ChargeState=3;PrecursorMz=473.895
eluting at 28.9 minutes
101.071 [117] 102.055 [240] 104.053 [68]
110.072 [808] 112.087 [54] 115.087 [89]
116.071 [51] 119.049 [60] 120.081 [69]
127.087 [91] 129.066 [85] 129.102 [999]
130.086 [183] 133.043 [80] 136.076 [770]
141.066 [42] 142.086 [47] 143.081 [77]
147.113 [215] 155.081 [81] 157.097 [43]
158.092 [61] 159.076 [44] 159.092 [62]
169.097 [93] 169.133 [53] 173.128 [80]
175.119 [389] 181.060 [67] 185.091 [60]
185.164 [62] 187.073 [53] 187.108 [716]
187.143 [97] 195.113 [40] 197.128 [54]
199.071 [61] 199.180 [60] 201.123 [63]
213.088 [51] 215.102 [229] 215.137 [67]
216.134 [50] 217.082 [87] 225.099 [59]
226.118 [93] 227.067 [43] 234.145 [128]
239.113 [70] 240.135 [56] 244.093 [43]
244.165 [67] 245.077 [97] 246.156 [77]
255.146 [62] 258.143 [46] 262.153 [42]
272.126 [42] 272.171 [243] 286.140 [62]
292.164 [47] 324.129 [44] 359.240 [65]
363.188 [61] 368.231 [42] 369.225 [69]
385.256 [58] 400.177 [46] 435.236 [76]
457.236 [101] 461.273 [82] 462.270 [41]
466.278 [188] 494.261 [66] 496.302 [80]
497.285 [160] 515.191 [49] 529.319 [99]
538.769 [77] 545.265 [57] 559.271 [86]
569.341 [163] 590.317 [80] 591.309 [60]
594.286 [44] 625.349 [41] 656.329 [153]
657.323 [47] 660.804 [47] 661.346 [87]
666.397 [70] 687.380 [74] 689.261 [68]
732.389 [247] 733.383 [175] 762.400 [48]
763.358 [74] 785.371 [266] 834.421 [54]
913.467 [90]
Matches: {"VDEYKEC[Carbamidomethyl]HLAR": 0.99}
PTMs: carbamidomethylation on C7 | Chemical formula: C60H94N18O20S | Explained intensity: 38% | Bond coverage: 10 of 10 | Peptide ends: one end was not made by the enzyme | Stretches of unproven order: none
Annotation: {"102.055": "immonium E", "110.072": "immonium H", "112.087": "immonium R-NH3", "133.043": "immonium C(cam)", "136.076": "immonium Y", "158.092": "y1-NH3+", "175.119": "y1+", "187.108": "a2+", "215.102": "b2+", "246.156": "y2+", "359.240": "y3+", "457.236": "y7++", "496.302": "y4+", "538.769": "y8++", "594.286": "y9-H2O++", "656.329": "y5+", "660.804": "y10++", "785.371": "y6+", "913.467": "y7+"}

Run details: Taxonomy: Ovis aries. The sample: strain: hair sheep. Enzyme used for proteolysis: trypsin. Data acquired on Q Exactive Plus.